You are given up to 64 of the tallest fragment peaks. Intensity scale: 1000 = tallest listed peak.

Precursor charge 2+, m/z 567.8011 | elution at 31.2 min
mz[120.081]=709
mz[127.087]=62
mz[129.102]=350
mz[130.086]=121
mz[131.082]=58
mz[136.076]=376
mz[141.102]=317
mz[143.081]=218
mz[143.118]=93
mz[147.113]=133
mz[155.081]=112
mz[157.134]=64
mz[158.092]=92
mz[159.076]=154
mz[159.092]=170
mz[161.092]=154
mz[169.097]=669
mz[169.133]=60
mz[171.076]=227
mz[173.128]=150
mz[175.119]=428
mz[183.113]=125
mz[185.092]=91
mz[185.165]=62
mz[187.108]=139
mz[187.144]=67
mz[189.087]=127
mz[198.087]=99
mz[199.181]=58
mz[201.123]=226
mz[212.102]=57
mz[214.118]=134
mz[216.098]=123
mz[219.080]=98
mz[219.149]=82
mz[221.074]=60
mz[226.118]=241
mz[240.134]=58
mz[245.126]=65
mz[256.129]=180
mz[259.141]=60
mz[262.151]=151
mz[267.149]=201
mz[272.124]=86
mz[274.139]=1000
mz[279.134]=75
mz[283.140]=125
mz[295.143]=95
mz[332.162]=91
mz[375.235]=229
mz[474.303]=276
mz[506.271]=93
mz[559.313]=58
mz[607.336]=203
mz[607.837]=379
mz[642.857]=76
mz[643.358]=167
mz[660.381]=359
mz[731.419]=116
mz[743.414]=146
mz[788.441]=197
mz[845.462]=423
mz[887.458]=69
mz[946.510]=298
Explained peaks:
175.119  y1
262.151  y2
375.235  y3
474.303  y4
660.381  y5
731.419  y6
788.441  y7
845.462  y8
946.510  y9
189.087  b2
158.092  y1-17
245.126  y2-17
643.358  y5-17
171.076  b2-18
272.124  b3-18
161.092  a2
198.087  internal-TGG-18
216.098  internal-TGG
159.092  imm W
Suggested sequence: STTGGAWVISR - very strong, 99%
PTMs: none
Monoisotopic mass: 1133.5829 Da
From protein: Flavin-containing monooxygenase 1 (Fmo1, P50285)
Protein's organism: Mus musculus
Neutral mass: 1133.588 Da

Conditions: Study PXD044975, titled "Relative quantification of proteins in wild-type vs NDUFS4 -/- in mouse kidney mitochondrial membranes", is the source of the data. Sample from Mus musculus. Protein digestion was performed with trypsin. These are HCD spectra acquired on Q Exactive HF.